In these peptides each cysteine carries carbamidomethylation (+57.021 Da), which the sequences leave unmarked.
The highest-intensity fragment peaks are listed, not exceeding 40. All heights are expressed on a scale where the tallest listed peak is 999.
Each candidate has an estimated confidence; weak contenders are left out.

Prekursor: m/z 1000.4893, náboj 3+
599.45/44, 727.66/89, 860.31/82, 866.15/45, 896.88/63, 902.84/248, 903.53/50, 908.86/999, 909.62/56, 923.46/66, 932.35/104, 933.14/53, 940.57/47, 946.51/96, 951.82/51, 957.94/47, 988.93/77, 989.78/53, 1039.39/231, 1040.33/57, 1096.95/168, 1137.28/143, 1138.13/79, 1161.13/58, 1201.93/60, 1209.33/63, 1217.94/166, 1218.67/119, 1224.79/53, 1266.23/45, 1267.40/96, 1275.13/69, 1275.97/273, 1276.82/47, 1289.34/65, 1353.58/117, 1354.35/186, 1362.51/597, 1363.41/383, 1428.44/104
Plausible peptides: no peptide assigned
Measured neutral mass: 2998.446 Da

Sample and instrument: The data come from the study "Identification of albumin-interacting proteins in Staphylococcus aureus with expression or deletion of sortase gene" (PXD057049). The sample was prepared from Staphylococcus aureus. Sample details: genotype: srtA deletion; treatment: albumin bait; extract: albumin pull-down. Protease used: trypsin. Data were collected with CID fragmentation on LTQ Orbitrap Elite. Low-resolution MS/MS; allow 0.5 m/z on fragment masses.